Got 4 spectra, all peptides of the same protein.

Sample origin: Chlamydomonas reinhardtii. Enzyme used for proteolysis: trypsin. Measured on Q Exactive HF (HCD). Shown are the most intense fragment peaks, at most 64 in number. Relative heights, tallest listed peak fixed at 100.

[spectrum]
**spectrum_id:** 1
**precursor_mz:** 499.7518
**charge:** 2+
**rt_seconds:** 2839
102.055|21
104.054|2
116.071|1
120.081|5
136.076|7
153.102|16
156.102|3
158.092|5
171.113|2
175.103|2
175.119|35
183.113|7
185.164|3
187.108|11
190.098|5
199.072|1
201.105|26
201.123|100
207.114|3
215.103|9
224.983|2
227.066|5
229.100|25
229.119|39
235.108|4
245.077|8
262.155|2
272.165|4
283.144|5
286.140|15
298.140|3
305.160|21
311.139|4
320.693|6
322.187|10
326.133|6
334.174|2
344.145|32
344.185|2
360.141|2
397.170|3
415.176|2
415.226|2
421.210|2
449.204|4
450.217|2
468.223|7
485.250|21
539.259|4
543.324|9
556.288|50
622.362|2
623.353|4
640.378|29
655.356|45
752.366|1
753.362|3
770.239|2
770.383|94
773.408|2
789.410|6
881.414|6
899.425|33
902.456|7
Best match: VEDVAYFR, 0.99
Interpreted peaks:
ion	m/z
immonium E	102.055
immonium F	120.081
immonium Y	136.076
y1-NH3	158.092
internal VA	171.113
y1	175.119
internal DV-CO	187.108
a2	201.123
internal AY-CO	207.114
internal DV	215.103
internal ED-H2O	227.066
b2	229.119
internal AY	235.108
internal ED	245.077
internal YF-CO	283.144
internal DVA	286.140
y2-NH3	305.160
internal YF	311.139
y2	322.187
b3-H2O	326.133
internal VAY	334.174
b3	344.145
internal DVAY	449.204
y7²⁺	450.217
y3-NH3	468.223
y3	485.250
y4-NH3	539.259
y4	556.288
y5	655.356
y6-H2O	752.366
y6-NH3	753.362
y6	770.383
y7-H2O	881.414
y7	899.425

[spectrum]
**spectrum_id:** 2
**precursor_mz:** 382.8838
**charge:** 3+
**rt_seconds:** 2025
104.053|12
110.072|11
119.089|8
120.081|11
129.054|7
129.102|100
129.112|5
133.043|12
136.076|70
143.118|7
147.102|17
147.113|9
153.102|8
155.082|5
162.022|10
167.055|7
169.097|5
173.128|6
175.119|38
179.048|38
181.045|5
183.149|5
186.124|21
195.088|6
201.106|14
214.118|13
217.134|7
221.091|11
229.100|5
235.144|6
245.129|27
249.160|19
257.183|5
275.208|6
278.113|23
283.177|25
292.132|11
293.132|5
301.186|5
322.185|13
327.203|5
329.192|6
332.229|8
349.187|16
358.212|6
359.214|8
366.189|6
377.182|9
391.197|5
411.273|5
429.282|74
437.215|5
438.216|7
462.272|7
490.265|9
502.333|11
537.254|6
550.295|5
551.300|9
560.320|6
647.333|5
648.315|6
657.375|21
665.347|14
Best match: IYGGVPMPGKK, 0.99
Interpreted peaks:
ion	m/z
immonium M	104.053
y1-H2O	129.102
immonium Y	136.076
y1	147.113
internal GGV	214.118
a2	249.160
y2	275.208
internal YGG	278.113
internal PGK	283.177
y6²⁺	329.192
y3	332.229
internal YGGV	377.182
b4	391.197
y4-H2O	411.273
y4	429.282
a5	462.272
b5	490.265
y5	560.320
y6	657.375

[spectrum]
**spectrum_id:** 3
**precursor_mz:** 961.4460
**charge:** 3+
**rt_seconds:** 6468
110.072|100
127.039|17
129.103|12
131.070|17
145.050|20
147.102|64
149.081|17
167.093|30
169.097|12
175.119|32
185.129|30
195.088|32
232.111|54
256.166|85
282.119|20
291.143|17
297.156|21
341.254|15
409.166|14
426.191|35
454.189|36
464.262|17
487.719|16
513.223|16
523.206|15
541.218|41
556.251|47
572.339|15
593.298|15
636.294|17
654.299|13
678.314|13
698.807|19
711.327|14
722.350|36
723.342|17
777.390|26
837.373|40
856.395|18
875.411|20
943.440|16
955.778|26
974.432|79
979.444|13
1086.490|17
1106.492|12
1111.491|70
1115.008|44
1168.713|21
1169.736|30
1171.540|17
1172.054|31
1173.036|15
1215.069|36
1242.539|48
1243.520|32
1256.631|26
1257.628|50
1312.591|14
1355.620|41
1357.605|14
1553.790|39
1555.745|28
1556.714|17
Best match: C(cam)VGHSLGGGTAGC(cam)LSILMHHDEEFAAR, 0.99
Interpreted peaks:
ion	m/z
immonium H	110.072
internal GH-CO	167.093
y1	175.119
internal GH	195.088
a2	232.111
internal GHS	282.119
y5²⁺	297.156
a4	426.191
b4	454.189
y4	464.262
y8²⁺	487.719
a5	513.223
b5-H2O	523.206
b5	541.218
y9²⁺	556.251
y5	593.298
b6-H2O	636.294
b6	654.299
y11²⁺	678.314
b15-H2O²⁺	698.807
b7	711.327
y6	722.350
y7	837.373
y16²⁺	943.440
p-NH3³⁺	955.778
y8	974.432
b11-H2O	979.444
y20²⁺	1086.490
y21-NH3²⁺	1106.492
y9	1111.491
y21²⁺	1115.008
y22²⁺	1171.540
y23²⁺	1215.069
y10	1242.539
y11	1355.620
y13	1555.745

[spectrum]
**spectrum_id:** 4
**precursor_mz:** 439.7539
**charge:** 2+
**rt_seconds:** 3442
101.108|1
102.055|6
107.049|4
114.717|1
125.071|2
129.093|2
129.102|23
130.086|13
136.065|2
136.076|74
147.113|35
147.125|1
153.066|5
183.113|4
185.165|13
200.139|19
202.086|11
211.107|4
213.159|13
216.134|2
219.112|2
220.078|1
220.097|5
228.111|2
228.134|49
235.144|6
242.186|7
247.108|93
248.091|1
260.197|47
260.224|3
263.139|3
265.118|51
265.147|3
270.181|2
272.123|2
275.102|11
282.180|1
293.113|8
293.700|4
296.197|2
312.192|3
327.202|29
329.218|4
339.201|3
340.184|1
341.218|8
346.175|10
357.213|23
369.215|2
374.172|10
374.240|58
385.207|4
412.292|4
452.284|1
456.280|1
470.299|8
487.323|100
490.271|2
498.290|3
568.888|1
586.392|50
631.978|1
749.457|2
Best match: EYVLNLK, 0.99
Interpreted peaks:
ion	m/z
immonium K	101.108
a1	102.055
y1-H2O	129.102
y1-NH3	130.086
immonium Y	136.076
y1	147.113
internal VL-CO	185.165
internal LN-CO	200.139
internal VL	213.159
internal LN	228.134
internal YV-CO	235.144
y2-H2O	242.186
y2	260.197
internal YV	263.139
a2	265.118
b2-H2O	275.102
b2	293.113
y5²⁺	293.700
internal VLN	327.202
internal LNL	341.218
y3-NH3	357.213
b3-H2O	374.172
y3	374.240
y4-NH3	470.299
y4	487.323
y5	586.392
y6	749.457

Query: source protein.
Fungal lipase-type domain-containing protein (CHLRE_09g390615v5, A0A2K3DE56).

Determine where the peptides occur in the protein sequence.
VEDVAYFR (166-173), EYVLNLK (240-246), CVGHSLGGGTAGCLSILMHHDEEFAAR (256-282), IYGGVPMPGKK (283-293).

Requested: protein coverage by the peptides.
Covered residues: 53/483 (11%).